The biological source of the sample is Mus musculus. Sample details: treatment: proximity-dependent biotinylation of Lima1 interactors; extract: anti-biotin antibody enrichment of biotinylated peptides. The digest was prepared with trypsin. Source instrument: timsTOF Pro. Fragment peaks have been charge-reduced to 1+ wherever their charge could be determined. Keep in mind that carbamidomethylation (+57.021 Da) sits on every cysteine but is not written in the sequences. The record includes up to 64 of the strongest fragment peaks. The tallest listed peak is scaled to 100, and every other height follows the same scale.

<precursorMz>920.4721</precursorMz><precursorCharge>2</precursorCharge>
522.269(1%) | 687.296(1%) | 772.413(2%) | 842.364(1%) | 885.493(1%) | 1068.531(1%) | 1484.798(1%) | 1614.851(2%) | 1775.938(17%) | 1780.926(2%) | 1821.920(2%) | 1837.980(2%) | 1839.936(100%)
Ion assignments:
522.269 → y(4)
772.413 → y(6)
885.493 → y(7)
1484.798 → y(12)
842.364 → b(7)
1068.531 → b(9)
687.296 → b(6)-H2O
1839.936 → parent
Proposed peptides:
1. PEETTFHLLHLSLM(+15.99)R	90%
Modified residues: oxidation on M14 | Molecular formula: C82H130N22O24S | Monoisotopic mass: 1838.9349 Da | Error: -2.9 ppm | Matched intensity: 81% | From protein: 5'-3' exoribonuclease 1 (Xrn1, P97789) | Species: Mus musculus | Measured neutral mass: 1838.930 Da | Peptide ends: one end was not made by the enzyme | Stretches of unproven order: P1-E3, T4-H7, H10-L11, S12-R15